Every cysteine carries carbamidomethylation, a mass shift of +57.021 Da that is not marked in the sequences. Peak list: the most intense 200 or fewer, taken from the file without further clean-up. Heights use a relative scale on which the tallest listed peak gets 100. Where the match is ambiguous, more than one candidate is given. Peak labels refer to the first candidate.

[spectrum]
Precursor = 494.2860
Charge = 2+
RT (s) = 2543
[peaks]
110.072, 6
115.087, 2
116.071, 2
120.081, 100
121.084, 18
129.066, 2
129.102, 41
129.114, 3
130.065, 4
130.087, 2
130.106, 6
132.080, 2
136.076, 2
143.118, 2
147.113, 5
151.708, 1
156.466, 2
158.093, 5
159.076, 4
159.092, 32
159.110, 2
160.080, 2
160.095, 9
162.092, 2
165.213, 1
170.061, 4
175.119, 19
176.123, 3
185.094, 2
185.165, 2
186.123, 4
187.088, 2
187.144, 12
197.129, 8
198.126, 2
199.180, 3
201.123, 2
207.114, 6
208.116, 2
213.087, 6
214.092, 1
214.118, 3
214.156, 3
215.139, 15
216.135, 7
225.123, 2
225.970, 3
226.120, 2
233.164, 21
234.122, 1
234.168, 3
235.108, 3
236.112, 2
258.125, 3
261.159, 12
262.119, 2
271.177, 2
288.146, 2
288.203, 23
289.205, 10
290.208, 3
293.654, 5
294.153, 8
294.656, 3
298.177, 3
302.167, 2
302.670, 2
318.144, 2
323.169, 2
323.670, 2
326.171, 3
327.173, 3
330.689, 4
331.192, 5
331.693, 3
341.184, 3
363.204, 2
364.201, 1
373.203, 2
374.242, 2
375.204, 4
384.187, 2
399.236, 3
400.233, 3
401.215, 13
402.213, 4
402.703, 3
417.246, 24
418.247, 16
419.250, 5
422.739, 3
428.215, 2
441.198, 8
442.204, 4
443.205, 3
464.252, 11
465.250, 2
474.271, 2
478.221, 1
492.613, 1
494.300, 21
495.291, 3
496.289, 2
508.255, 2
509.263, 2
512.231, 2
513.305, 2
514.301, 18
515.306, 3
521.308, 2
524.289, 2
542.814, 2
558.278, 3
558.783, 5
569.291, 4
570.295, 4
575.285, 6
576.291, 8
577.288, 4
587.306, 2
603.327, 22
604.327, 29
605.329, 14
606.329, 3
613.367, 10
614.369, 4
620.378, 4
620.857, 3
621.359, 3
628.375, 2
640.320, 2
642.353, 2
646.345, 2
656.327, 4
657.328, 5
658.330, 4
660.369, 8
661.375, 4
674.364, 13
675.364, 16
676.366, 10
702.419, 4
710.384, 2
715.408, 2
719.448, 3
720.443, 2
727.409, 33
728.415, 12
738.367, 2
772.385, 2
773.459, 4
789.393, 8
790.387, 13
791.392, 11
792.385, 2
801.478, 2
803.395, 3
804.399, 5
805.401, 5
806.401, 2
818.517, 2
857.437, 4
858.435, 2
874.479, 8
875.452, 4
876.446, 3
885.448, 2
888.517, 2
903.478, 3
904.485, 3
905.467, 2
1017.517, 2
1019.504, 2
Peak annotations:
m/z 175.119: y_1
m/z 401.215: y_3
m/z 514.301: y_4
m/z 613.367: y_5
m/z 727.409: y_6
m/z 874.479: y_7
m/z 261.159: b_2
m/z 375.204: b_3
m/z 474.271: b_4
m/z 158.093: y_1-NH3
m/z 384.187: y_3-NH3
m/z 496.289: y_4-H2O
m/z 710.384: y_6-NH3
m/z 233.164: a_2
m/z 120.081: F immonium
m/z 129.114: R immonium
m/z 121.084: F immonium 13C
m/z 176.123: y_1 13C
m/z 234.168: a_2 13C
m/z 515.306: y_4 13C
m/z 614.369: y_5 13C
m/z 728.415: y_6 13C
Assignment: LFNVLPER
Reliability: near certain, 99%
Mods: none; Elemental formula: C46H74N12O12; Calculated monoisotopic mass: 986.5549 Da; Mass error: +2.6 ppm; Share of listed intensity explained: 29%; Bonds covered: 6 of 7; Precursor neutral mass: 986.557 Da
Looks chimeric with: QIGVEHVVVFINK (3+), giving y_1 147.113, y_3 374.242, y_4 521.308, y_5 620.378, y_6 719.448, y_7 818.517

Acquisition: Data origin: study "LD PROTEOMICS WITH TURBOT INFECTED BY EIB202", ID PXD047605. Sample from Scophthalmus maximus. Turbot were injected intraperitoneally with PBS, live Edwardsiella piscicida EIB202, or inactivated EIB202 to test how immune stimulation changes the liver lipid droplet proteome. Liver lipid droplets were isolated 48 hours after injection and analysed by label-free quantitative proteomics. The sample: material: liver lipid droplets; time: 48 hours post-injection; treatment: PBS injection (control). Peptides were generated by digestion with trypsin. The peptide ions were fragmented by HCD; the mass spectrometer was Q Exactive HF.